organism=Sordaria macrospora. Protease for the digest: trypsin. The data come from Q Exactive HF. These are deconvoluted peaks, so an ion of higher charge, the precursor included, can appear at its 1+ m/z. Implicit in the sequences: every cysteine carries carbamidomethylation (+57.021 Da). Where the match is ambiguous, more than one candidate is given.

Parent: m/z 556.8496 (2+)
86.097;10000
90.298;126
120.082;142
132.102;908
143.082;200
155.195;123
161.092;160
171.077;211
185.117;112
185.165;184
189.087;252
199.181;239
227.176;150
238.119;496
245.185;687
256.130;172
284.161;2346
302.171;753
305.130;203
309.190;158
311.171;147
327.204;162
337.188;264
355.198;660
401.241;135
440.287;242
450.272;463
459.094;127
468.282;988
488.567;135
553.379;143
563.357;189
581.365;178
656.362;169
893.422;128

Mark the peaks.
86.097 [imm(L/I)], 132.102 [y1], 161.092 [a2], 171.077 [b2-H2O], 189.087 [b2], 227.176 [y2-H2O], 238.119 [internal-PGT-H2O], 245.185 [y2], 256.130 [internal-PGT], 284.161 [b3-H2O], 302.171 [b3], 355.198 [internal-VPGT], 401.241 [b4], 468.282 [internal-PGTVL], 581.365 [internal-PGTVLI], 656.362 [b7]

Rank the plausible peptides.
STLVPGTVLIL - 0.99

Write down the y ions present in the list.
y1 and y2.

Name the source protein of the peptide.
60S ribosomal protein L6 (SMACR_04364, A0A8S9A6G8), residues 52 to 62.